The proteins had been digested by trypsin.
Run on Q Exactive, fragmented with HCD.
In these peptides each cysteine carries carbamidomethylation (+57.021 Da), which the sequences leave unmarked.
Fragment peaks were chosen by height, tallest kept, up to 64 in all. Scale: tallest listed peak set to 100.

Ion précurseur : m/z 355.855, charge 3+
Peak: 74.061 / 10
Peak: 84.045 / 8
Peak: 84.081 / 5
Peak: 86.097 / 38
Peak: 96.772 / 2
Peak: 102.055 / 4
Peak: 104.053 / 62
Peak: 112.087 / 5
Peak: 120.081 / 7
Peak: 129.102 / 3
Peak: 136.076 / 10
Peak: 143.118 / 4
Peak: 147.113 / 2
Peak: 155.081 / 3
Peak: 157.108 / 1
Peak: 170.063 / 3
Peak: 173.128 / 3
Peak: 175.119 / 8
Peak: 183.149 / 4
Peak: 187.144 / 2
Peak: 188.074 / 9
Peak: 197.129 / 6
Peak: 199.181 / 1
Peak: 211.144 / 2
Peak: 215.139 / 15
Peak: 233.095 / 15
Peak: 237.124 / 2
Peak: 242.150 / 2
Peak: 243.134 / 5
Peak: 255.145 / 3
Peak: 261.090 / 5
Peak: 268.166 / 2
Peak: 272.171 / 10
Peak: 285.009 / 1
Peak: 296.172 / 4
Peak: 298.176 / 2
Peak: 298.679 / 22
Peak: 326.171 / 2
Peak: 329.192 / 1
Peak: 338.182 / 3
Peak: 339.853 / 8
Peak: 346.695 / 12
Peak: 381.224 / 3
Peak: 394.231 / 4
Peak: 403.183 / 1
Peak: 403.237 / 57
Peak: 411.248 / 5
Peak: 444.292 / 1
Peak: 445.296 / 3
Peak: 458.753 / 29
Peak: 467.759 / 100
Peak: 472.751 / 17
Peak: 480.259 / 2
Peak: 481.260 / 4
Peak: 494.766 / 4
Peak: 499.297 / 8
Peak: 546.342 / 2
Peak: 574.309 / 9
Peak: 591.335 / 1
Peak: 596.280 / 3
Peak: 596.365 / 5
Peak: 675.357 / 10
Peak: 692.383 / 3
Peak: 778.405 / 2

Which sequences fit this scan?
MELTYRPR [very high]

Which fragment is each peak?
175.119 y1, 272.171 y2, 591.335 y4, 296.172 y4++, 692.383 y5, 346.695 y5++, 403.237 y6++, 467.759 y7++, 261.090 b2, 157.108 y1-H2O, 255.145 y2-NH3, 411.248 y3-NH3, 574.309 y4-NH3, 675.357 y5-NH3, 338.182 y5-NH3++, 394.231 y6-H2O++, 458.753 y7-H2O++, 233.095 a2, 187.144 int(LT-CO), 197.129 int(LT-H2O), 215.139 int(LT), 243.134 int(EL), 74.061 T immonium, 84.045 E-H2O immonium, 86.097 L/I immonium, 102.055 E immonium, 104.053 M immonium, 112.087 R-NH3 immonium, 136.076 Y immonium

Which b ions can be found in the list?
b2.

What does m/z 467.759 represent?
m/z 467.759 corresponds to y7++, i.e. the last 7 residues (ELTYRPR), charge 2+.